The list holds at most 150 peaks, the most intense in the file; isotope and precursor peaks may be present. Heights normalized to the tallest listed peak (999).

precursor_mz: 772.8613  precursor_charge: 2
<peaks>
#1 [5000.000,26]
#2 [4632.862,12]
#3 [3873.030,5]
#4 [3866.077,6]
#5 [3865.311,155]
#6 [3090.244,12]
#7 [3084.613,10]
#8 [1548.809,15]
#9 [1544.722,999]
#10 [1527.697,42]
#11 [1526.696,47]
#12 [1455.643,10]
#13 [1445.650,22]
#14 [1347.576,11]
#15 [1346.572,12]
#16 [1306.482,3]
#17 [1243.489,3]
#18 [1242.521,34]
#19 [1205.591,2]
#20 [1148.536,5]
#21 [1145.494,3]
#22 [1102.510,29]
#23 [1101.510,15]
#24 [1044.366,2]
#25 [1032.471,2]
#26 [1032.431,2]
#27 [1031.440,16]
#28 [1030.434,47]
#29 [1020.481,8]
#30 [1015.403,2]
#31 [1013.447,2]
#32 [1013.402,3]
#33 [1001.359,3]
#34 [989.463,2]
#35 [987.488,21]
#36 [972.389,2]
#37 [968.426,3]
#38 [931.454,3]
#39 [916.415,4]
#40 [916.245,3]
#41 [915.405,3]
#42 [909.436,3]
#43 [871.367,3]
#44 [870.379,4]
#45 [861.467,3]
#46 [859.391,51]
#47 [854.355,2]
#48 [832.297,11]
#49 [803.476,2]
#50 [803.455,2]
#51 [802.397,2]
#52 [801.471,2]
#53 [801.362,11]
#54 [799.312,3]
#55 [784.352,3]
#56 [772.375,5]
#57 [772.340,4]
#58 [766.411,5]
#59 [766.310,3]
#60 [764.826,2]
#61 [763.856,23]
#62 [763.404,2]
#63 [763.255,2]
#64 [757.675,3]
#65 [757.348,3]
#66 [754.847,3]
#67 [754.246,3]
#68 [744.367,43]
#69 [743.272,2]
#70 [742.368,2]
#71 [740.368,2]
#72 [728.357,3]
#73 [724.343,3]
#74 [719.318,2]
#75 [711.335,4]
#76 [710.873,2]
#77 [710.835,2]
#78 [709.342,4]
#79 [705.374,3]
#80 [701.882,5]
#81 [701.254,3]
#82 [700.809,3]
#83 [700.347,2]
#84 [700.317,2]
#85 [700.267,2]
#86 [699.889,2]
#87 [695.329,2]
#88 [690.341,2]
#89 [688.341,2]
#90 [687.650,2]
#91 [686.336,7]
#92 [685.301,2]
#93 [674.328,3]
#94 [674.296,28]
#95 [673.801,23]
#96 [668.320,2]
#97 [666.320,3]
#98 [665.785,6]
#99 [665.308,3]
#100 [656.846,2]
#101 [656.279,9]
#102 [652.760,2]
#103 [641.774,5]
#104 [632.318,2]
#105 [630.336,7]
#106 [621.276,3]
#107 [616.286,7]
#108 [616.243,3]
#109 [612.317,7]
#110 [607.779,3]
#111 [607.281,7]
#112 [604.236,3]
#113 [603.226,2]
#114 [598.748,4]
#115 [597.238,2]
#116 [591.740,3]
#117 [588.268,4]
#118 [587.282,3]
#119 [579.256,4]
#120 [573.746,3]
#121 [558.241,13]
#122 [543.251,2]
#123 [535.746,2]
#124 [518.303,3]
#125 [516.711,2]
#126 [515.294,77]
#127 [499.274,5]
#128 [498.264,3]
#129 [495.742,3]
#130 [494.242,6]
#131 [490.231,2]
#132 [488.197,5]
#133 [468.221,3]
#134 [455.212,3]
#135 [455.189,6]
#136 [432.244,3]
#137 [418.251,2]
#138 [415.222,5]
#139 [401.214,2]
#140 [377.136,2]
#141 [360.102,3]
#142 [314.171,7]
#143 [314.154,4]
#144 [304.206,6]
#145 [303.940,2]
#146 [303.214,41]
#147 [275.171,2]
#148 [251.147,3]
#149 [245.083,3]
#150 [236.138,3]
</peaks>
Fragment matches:
y2	303.214
b3	314.171
internal DED	360.102
y3-NH3	401.214
internal DEDK	488.197
y8²⁺	494.242
y4-NH3	498.264
y4	515.294
y9-NH3²⁺	543.251
b5	558.241
y10-H2O²⁺	607.281
y10-H2O²⁺+i	607.779
y5-H2O	612.317
y10²⁺	616.286
b6-H2O	668.320
y11²⁺	673.801
b6	686.336
y6	744.367
p-H2O²⁺	763.856
b7	801.362
y7	859.391
b8	915.405
y8	987.488
b9-NH3	1013.402
b9	1030.434
b9+i	1031.440
y9	1102.510
b11	1242.521
y11	1346.572
y11+i	1347.576
y12	1445.650
p	1544.722
First choice: VVDEDKDNDPDKR, almost certain
Modified residues: none; Share of listed intensity explained: 68%

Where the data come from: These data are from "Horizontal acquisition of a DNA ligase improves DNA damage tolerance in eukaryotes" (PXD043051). The biological source of the sample is Adineta vaga. Sample conditions: material: whole animal soluble protein extract. The digestion used trypsin. Instrument of acquisition: timsTOF Pro.